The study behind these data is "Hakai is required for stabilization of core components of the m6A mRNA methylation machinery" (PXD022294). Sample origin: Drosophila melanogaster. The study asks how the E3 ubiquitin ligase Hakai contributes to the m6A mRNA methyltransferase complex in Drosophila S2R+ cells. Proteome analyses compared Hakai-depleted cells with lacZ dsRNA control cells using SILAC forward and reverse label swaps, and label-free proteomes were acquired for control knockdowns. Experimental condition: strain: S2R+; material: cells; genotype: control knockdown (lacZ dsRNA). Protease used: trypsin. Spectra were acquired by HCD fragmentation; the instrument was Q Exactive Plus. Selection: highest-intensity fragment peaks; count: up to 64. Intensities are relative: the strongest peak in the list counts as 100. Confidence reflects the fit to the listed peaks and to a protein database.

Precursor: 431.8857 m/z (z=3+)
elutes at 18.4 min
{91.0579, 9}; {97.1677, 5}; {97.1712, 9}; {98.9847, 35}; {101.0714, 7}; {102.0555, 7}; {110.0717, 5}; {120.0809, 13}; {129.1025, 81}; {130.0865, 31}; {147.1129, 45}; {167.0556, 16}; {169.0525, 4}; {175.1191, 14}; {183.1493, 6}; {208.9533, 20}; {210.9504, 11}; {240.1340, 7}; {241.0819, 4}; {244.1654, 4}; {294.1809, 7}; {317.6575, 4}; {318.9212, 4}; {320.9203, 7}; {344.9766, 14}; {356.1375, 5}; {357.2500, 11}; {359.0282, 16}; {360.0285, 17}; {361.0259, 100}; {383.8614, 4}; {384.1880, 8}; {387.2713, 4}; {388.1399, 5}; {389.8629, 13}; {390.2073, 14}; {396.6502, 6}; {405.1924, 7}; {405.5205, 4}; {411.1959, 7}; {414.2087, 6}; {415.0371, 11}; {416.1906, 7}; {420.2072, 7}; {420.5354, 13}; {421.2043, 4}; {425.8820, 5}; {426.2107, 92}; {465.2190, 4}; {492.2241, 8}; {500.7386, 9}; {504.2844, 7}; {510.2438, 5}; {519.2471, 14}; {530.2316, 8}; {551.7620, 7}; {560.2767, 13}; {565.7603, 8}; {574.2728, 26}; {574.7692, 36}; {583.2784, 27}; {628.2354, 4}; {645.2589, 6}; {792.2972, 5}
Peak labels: {"101.07": "imm. Q", "102.06": "imm. E", "120.08": "b_2-H2O 2+", "129.10": "y_1-H2O", "130.09": "y_1-NH3", "147.11": "y_1", "240.13": "b_2-NH3", "294.18": "y_2", "390.21": "y_6 2+", "425.88": "prec-H2O 3+", "426.21": "prec-NH3 3+", "465.22": "b_7 2+", "492.22": "b_8-NH3 2+", "500.74": "b_8 2+", "510.24": "y_8-H2O 2+", "519.25": "y_8 2+", "565.76": "b_9-NH3 2+", "574.27": "b_9 2+", "574.77": "y_9-NH3 2+", "583.28": "y_9 2+"}
Proposed peptide: KQEEEREAFK
Certainty: 99%
PTMs: none; Chemical formula: C55H88N16O20; Error: -0.6 ppm; Intensity explained: 49%; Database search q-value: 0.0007; Species: Drosophila melanogaster; Neutral mass: 1292.635 Da
Another precursor seems to contribute: SRGDNDM(ox)M(ox)PIK [z=3] - y_3 357.25, b_4 416.19, y_4 504.28, b_5 530.23, b_6 645.26, b_7 792.30